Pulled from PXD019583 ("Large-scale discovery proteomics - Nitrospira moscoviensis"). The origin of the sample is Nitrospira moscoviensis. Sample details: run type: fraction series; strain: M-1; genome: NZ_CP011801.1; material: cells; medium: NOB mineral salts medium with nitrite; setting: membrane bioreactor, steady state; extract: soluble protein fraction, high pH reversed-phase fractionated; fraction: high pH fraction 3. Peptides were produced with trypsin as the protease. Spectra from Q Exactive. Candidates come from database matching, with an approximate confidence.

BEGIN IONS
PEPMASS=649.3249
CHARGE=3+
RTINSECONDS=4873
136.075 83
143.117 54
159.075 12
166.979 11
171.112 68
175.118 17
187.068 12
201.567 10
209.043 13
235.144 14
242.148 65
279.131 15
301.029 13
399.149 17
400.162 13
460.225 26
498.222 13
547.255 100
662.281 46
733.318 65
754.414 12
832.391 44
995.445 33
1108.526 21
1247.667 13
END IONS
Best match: GLAVGPEDVLYVADSGNNR
Confidence: very high, 99%
Chemical formula: C83H132N24O30; Mass error: -0.6 ppm; Matched intensity: 86%; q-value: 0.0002; Organism: Nitrospira moscoviensis; Measured neutral mass: 1944.953 Da; Order not fixed by the main ion series: G1-L2, V4-V9, G16-N18
Peak identities: imm Y at 136.075 | a2 at 143.117 | internal-AD-28 at 159.075 | b2 at 171.112 | y1 at 175.118 | internal-AD at 187.068 | b3 at 242.148 | internal-GPED at 399.149 | y4 at 460.225 | y9^2 at 498.222 | y5 at 547.255 | y6 at 662.281 | y7 at 733.318 | y8 at 832.391 | y9 at 995.445 | y10 at 1108.526